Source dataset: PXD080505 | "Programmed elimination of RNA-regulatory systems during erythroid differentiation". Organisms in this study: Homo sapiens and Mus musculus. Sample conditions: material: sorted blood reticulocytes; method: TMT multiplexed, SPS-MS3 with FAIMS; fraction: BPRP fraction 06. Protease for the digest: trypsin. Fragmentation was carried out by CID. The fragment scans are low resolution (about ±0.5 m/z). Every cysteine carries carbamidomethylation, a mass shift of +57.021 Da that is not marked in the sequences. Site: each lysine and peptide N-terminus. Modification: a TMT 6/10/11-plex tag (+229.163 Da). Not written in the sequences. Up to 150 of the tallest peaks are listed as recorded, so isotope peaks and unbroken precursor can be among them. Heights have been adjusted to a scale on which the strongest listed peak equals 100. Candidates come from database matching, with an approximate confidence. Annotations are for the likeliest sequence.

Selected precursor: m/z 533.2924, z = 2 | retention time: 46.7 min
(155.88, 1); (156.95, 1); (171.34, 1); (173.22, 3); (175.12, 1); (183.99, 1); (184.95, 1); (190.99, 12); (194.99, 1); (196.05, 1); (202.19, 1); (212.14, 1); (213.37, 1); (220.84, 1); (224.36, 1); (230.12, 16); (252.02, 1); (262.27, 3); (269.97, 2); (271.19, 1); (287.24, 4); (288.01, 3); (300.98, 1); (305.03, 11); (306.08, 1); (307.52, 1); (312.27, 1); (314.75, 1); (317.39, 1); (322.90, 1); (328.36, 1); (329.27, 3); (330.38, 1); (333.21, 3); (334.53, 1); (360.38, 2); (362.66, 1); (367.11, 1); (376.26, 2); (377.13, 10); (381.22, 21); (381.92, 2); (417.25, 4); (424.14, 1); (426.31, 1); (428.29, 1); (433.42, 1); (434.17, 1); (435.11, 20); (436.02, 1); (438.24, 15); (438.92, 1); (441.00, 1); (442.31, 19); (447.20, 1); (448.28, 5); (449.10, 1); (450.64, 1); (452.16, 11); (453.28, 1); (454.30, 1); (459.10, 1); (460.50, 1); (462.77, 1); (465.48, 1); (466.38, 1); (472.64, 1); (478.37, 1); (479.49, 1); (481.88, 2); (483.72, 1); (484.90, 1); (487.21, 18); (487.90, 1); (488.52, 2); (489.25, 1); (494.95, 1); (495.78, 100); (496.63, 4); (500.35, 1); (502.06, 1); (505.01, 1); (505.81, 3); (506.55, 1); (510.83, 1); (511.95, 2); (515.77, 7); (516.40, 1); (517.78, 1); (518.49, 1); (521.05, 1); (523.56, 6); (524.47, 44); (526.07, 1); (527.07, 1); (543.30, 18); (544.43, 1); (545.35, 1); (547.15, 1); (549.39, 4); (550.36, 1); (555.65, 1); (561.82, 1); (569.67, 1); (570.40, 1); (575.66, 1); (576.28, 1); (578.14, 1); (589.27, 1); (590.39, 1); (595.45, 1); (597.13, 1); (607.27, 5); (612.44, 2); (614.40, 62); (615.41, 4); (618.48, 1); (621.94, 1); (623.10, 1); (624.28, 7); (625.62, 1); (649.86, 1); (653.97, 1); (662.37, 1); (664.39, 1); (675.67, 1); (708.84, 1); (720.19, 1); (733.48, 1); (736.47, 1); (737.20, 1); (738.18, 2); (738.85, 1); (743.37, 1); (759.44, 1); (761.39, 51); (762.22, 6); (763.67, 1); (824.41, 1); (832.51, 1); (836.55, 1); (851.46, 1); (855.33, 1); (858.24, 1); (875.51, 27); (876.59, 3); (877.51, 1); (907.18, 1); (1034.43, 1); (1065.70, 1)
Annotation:
mz,ion
190.99,y2
305.03,y3
452.16,y4
624.28,y6
329.27,b1
442.31,b2
543.30,b3
614.40,b4
761.39,b5
875.51,b6
287.24,y3-H2O
435.11,y4-NH3
607.27,y6-NH3
524.47,p-H2O++
436.02,y4-NH3 isotope
453.28,y4 isotope
544.43,b3 isotope
615.41,b4 isotope
762.22,b5 isotope
876.59,b6 isotope
Leading candidate: VITAFNDG, firm
Formula: C45[13C]4H77N10[15N]O15 | Calculated mass: 1064.5705 Da | Precursor mass error: -0.3 ppm | Matched intensity: 51%